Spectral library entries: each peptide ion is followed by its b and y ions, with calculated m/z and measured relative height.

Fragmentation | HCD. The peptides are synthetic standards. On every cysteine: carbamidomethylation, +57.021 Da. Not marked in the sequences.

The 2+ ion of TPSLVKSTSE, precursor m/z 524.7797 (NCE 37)
(148.060,53%) <y1>,
(199.108,74%) <b2>,
(235.092,57%) <y2>,
(286.140,22%) <b3>,
(336.140,4%) <y3>,
(382.213,4%) <y7^2+>,
(399.224,13%) <b4>,
(423.172,9%) <y4>,
(474.256,53%) <y9^2+>,
(498.292,11%) <b5>,
(551.267,100%) <y5>,
(650.336,80%) <y6>,
(713.419,6%) <b7>,
(763.420,38%) <y7>,
(850.452,77%) <y8>,
(947.504,6%) <y9>

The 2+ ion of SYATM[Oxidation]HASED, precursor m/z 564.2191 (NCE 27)
(134.045,10%) <y1>,
(251.103,67%) <b2>,
(263.087,7%) <y2>,
(322.140,15%) <b3>,
(439.171,10%) <y8^2+>,
(497.700,8%) <b9^2+>,
(520.703,6%) <y9^2+>,
(558.215,8%) <y5>,
(705.251,10%) <y6>,
(778.319,9%) <b7>,
(806.299,31%) <y7>,
(865.351,13%) <b8>,
(877.336,100%) <y8>,
(994.393,5%) <b9>

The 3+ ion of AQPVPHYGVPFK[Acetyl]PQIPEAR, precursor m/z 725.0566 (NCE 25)
(200.103,33%) <b2>,
(246.156,4%) <y2>,
(396.224,2%) <b4>,
(405.727,31%) <y7^2+>,
(472.251,19%) <y4>,
(490.780,7%) <y8^2+>,
(585.336,6%) <y5>,
(612.840,18%) <y10^2+>,
(682.362,13%) <b12^2+>,
(713.394,4%) <y6>,
(793.399,2%) <b7>,
(810.447,100%) <y7>,
(851.459,3%) <b15^2+>,
(889.473,33%) <y15^2+>,
(949.489,24%) <b9>,
(980.552,4%) <y8>,
(987.533,75%) <y17^2+>,
(1193.610,4%) <b11>,
(1224.674,13%) <y10>,
(1363.716,11%) <b12>,
(1380.763,2%) <y12>,
(1543.827,2%) <y13>

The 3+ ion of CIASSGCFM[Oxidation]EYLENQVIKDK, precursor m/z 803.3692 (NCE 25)
(147.113,2%) <y1>,
(262.140,2%) <y2>,
(274.122,34%) <b2>,
(345.159,16%) <b3>,
(390.235,3%) <y3>,
(432.191,4%) <b4>,
(503.319,3%) <y4>,
(519.223,1%) <b5>,
(625.343,2%) <y10^2+>,
(763.382,2%) <y12^2+>,
(836.916,2%) <y13^2+>,
(844.489,3%) <y7>,
(916.932,3%) <y14^2+>,
(945.442,12%) <y15^2+>,
(973.531,3%) <y8>,
(988.958,19%) <y16^2+>,
(1032.474,39%) <y17^2+>,
(1067.993,100%) <y18^2+>,
(1086.615,2%) <y9>,
(1124.535,1%) <y19^2+>,
(1249.679,2%) <y10>

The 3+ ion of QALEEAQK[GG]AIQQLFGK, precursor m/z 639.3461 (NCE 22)
(147.113,9%) <y1>,
(200.103,22%) <b2>,
(204.134,41%) <y2>,
(313.187,14%) <b3>,
(351.203,32%) <y3>,
(360.706,11%) <y6^2+>,
(417.248,18%) <y7^2+>,
(442.230,11%) <b4>,
(452.766,7%) <y8^2+>,
(464.287,12%) <y4>,
(506.757,11%) <b8^2+>,
(542.275,7%) <b9^2+>,
(571.272,9%) <b5>,
(573.835,27%) <y9^2+>,
(592.345,31%) <y5>,
(598.817,9%) <b10^2+>,
(637.864,19%) <y10^2+>,
(642.309,9%) <b6>,
(673.383,44%) <y11^2+>,
(720.404,100%) <y6>,
(737.904,56%) <y12^2+>,
(770.368,15%) <b7>,
(783.418,5%) <b13^2+>,
(802.426,54%) <y13^2+>,
(833.488,52%) <y7>,
(856.952,6%) <b14^2+>,
(858.968,68%) <y14^2+>,
(894.486,16%) <y15^2+>,
(904.525,33%) <y8>